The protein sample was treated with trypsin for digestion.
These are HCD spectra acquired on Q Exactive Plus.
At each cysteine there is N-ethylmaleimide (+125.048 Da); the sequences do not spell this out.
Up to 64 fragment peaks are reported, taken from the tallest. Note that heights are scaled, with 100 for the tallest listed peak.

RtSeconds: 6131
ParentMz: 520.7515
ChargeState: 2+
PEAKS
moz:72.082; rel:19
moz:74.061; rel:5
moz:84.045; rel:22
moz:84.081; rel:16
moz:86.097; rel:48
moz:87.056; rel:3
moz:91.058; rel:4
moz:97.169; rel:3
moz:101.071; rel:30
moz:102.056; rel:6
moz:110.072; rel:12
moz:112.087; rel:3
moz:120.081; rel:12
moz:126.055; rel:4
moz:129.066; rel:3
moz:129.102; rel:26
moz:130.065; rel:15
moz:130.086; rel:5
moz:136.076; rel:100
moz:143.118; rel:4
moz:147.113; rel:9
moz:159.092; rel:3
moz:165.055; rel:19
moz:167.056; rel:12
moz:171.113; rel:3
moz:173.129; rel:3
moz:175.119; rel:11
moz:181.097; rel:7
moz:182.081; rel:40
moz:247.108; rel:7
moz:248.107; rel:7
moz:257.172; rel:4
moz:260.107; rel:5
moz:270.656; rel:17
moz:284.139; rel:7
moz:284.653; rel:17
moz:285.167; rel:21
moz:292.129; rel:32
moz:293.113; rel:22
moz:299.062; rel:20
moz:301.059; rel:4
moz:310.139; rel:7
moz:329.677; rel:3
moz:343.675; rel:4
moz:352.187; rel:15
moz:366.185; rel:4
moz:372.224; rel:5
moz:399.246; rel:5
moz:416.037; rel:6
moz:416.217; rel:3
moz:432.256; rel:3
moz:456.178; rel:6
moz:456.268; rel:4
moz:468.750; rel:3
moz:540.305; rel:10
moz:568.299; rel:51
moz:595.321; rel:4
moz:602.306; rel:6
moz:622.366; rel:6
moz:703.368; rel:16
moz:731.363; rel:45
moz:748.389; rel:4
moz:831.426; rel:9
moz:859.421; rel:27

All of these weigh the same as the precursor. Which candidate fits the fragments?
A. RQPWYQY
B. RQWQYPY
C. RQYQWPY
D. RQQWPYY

(A)
b and y ions with a match: 8 for A, 3 for B, 3 for C and 3 for D.

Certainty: 98%
Ions assigned:
| m/z | ion |
|---|---|
| 182.081 | y1 |
| 310.139 | y2 |
| 285.167 | b2 |
| 568.299 | b4 |
| 284.653 | b4++ |
| 731.363 | b5 |
| 366.185 | b5++ |
| 859.421 | b6 |
| 292.129 | y2-H2O |
| 293.113 | y2-NH3 |
| 456.178 | y3-NH3 |
| 257.172 | a2 |
| 540.305 | a4 |
| 703.368 | a5 |
| 831.426 | a6 |
| 284.139 | int(PW) |
| 84.045 | immonium Q-NH3 |
| 101.071 | immonium Q |
| 112.087 | immonium R-NH3 |
| 136.076 | immonium Y |
| 159.092 | immonium W |